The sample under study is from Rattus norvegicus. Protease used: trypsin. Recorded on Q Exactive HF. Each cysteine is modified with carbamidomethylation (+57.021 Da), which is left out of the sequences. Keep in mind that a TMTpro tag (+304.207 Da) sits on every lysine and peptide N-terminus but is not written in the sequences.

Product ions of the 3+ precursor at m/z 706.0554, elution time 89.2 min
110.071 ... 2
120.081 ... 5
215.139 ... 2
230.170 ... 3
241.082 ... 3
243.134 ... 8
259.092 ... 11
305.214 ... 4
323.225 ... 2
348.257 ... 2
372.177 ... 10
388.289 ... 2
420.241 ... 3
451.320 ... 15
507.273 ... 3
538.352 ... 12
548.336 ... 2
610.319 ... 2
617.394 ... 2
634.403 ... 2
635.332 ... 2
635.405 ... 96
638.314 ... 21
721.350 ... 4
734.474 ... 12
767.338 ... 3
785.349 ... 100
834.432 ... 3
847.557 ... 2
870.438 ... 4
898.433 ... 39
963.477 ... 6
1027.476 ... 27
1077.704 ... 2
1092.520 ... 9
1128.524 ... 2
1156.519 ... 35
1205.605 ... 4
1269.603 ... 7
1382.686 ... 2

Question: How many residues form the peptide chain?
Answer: Residues: 13.

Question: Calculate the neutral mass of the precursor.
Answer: Computed: 2115.144 Da. Method: (m/z − 1.00728) × 3.

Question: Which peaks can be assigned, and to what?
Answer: y1 +K (451.32), y2 +S (538.35), y3 +P (635.41), y4 +V (734.47), y5 +L (847.56), b1 +D (420.24), b2 +S (507.27), b3 +M (638.31), b4 +M[Oxidation] (785.35), b5 +I (898.43), b6 +E (1027.48), b7 +E (1156.52), b8 +L (1269.60), b9 +L (1382.69), y3-H2O (617.39), b4-CH4SO (721.35), b4-H2O (767.34), b5-CH4SO (834.43), b6-CH4SO (963.48), b7-CH4SO (1092.52), b8-CH4SO (1205.61), a3 (610.32), a5 (870.44), a7 (1128.52), int IE-CO (215.14), int EE-H2O (241.08), int IE (243.13), int EE (259.09), int IEE (372.18), cleaved tag (305.21)

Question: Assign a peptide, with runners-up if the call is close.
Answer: DSMM[Oxidation]IEELLVPSK
P(correct): 98%
Alternative assignments: -

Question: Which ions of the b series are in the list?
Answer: b1, b2, b3, b4, b5, b6, b7, b8 and b9.

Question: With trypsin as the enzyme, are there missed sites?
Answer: No site was missed.

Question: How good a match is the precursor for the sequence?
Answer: We calculate m/z 706.0557, so the error is -0.4 ppm.